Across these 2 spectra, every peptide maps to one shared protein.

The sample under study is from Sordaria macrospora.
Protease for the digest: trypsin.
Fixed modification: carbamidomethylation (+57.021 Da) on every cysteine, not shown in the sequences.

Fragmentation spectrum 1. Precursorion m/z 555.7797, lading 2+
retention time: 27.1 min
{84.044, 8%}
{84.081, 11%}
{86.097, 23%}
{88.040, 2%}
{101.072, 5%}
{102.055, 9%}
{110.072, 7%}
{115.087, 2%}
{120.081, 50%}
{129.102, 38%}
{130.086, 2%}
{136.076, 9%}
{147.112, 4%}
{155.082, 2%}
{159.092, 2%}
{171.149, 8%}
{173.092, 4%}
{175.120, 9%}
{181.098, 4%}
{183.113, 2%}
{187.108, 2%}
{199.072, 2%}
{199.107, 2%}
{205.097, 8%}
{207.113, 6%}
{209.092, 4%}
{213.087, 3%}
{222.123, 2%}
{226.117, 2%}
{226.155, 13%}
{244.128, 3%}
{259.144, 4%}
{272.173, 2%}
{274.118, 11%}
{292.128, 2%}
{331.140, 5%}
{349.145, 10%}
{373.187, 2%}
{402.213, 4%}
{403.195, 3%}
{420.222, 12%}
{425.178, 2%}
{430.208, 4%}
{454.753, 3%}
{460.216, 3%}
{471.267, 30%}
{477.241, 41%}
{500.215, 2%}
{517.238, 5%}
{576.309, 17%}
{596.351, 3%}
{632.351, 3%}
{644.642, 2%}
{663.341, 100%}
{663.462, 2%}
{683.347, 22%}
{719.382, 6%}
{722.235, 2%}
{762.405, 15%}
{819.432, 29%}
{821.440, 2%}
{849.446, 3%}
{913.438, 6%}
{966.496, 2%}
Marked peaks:
663.341 y7
120.081 imm F
477.241 y5
819.432 y9
576.309 y6
762.405 y8
420.222 y4
274.118 b3-H2O
349.145 b4
175.120 y1
205.097 int FG
331.140 b4-H2O
517.238 b6-H2O
402.213 y4-H2O
430.208 b5-H2O
403.195 y4-NH3
244.128 int GVS
460.216 y5-NH3
226.117 int GVS-H2O
966.496 y10
292.128 b3
187.108 int VS
Possible peptides:
1. GSFGVSVGASSR	very high, 99%

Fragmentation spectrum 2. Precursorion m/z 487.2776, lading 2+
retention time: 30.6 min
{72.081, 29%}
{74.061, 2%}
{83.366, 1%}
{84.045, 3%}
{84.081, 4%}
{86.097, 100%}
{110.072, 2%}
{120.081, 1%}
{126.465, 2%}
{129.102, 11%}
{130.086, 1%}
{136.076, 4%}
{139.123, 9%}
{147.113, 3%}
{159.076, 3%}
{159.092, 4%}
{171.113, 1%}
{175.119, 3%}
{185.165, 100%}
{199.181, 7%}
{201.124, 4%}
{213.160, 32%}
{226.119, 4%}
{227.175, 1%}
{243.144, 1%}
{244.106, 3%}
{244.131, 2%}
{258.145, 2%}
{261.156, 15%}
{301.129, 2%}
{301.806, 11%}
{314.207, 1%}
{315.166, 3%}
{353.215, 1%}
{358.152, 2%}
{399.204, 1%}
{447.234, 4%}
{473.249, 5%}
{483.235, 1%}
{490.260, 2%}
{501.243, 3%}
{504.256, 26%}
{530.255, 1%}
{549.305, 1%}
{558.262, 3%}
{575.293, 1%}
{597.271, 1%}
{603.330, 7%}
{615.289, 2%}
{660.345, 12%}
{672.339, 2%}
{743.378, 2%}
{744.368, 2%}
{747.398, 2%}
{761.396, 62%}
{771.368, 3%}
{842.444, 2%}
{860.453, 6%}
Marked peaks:
185.165 a2
86.097 imm L/I
761.396 y7
213.160 b2
72.081 imm V
504.256 y4
261.156 y2
660.345 y6
129.102 y1-H2O
603.330 y5
860.453 y8
447.234 y3
201.124 int VT
84.081 imm K-NH3
159.092 imm W
159.076 int TG
147.113 y1
315.166 int TGVG
244.106 int GW
74.061 imm T
743.378 y7-H2O
258.145 int VTG
244.131 y2-NH3
842.444 y8-H2O
301.129 int WN
744.368 y7-NH3
358.152 int GWN
314.207 b3
130.086 y1-NH3
243.144 y2-H2O
353.215 b4-H2O
Possible peptides:
1. IVTGVGWNK	very high, 99%

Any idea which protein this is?
Beta-glucosidase cel3A (SMACR_05638, A0A8S8ZIP8).

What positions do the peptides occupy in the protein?
IVTGVGWNK (56-64), GSFGVSVGASSR (713-724).

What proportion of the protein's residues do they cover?
Out of 734 residues, 21; that is 3%.